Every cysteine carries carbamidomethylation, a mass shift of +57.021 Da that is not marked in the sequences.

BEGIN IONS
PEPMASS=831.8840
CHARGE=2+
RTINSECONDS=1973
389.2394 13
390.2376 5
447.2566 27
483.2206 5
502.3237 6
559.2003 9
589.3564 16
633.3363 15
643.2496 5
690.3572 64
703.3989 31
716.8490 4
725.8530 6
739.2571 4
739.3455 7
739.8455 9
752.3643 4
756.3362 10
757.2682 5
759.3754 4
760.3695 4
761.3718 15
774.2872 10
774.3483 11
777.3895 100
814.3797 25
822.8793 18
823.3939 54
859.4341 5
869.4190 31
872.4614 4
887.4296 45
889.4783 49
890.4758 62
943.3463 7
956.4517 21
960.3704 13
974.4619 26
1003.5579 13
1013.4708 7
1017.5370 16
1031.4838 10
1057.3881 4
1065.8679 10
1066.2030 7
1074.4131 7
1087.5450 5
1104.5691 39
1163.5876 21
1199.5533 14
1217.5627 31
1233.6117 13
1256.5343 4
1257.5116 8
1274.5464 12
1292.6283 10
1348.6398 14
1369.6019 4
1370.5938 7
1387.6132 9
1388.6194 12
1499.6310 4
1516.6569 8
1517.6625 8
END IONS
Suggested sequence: ANEDESQWNSLLEK [0.99]
Modifications: none; Error: +0.1 ppm; Bond coverage: 12 of 13; From protein: Transketolase (tkt, P66962); Position in protein: 303-316; Precursor neutral mass: 1661.753 Da; Residues whose order the peaks leave open: A1-N2
Annotation:
- y7, 889.4783
- y9, 1104.5691
- y6, 703.3989
- p-H2O(2+), 822.8793
- y5, 589.3564
- y8, 1017.5370
- y11, 1348.6398
- y3, 389.2394
- y10, 1233.6117
- b8, 960.3704
- b12+i, 1388.6194
- b7, 774.2872
- b5, 559.2003
- b12, 1387.6132
- y12(2+)+i, 739.8455
- b13+i, 1517.6625
- b11-NH3, 1257.5116
- b13, 1516.6569
- y12(2+), 739.3455
- b9, 1074.4131
- b8-NH3, 943.3463
- b12-NH3, 1370.5938
- y4, 502.3237
- b7-NH3, 757.2682
- y9-NH3, 1087.5450
- b9-NH3, 1057.3881
- b13-NH3, 1499.6310
- b12-H2O, 1369.6019

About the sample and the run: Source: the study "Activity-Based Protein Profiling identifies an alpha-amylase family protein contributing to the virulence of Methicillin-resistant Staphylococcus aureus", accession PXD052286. The origin of the sample is Staphylococcus aureus. Experimental condition: strain: USA300 JE2; material: cells; medium: tryptic soy agar with 100 mM MgCl2; time: 24 h growth; extract: streptavidin enrichment of probe-labelled proteins. The proteins were cleaved with trypsin. Spectra from LTQ Orbitrap, fragmentation method CID.